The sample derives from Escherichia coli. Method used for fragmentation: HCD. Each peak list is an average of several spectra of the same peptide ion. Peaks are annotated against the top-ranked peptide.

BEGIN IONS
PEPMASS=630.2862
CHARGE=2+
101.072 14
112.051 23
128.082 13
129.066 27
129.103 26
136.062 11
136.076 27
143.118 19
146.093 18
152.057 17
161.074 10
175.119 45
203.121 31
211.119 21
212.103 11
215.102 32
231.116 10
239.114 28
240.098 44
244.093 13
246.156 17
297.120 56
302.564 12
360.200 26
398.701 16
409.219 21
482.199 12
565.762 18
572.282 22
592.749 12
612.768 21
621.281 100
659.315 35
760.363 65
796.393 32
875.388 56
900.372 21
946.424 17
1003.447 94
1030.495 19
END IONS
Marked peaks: y1 +R 175.119; y2 +A 246.156; y3 +Y 409.219; y4 +Y 572.282; y5 +S 659.315; y6 +T 760.363; y7 +D 875.388; y8 +A 946.424; y9 +G 1003.447; b2-H2O 239.114; b2-NH3 240.098; b3-NH3 297.120; b5-H2O 482.199; a1 101.072; precursor-H2O++ 621.281; int GA 129.066; int GAD 244.093; immonium Y 136.076
Peptide call: QQGADTSYYAR (confidence 0.99)
Modifications: none; Elemental formula: C53H78N16O20; Explained intensity: 62%